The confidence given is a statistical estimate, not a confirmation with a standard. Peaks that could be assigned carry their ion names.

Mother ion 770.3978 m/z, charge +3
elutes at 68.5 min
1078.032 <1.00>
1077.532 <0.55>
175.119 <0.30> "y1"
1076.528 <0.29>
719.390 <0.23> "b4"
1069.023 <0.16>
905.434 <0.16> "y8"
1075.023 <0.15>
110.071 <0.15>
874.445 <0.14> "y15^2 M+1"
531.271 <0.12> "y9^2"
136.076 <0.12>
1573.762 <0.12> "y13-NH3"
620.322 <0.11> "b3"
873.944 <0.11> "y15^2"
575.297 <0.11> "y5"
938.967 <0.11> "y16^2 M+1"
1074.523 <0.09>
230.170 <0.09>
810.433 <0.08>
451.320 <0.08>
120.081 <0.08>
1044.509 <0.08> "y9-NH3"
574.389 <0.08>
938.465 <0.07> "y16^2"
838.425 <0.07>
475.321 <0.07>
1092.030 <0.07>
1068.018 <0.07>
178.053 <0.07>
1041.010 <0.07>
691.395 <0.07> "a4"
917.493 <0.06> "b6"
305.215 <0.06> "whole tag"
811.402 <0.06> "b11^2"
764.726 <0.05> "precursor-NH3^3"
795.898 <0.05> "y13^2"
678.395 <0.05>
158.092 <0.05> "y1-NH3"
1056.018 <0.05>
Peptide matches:
- (+304.21)-EEGVPTLW(+31.99)RGC(+57.02)IPTMAR, 85%
Chemical formula: C93[13C]7H162N26[15N]2O30S2; Precursor error: +3.8 ppm; Explained intensity: 37%; Backbone bonds with an ion: 10 of 16; Species: Mus musculus; Residues whose order the peaks leave open: P5-T6, L7-W8, G10-C11, P13-A16

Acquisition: Species in the dataset: Acyrthosiphon pisum and Mus musculus. Recorded for this sample: material: tissue membrane protein fraction (pooled TMT mix of six tissues); tmt channels: kidney, heart, brain, liver, brown adipose tissue, white adipose tissue (2 replicates each), tissue mixture; extract: SDC-ACE enriched de-palmitoylated peptides; method: TMTpro labelling, high pH RP fractionation, Orbitrap Exploris 480, HCD; fraction: high pH fraction 04. enzyme=trypsin. The data were collected using HCD fragmentation.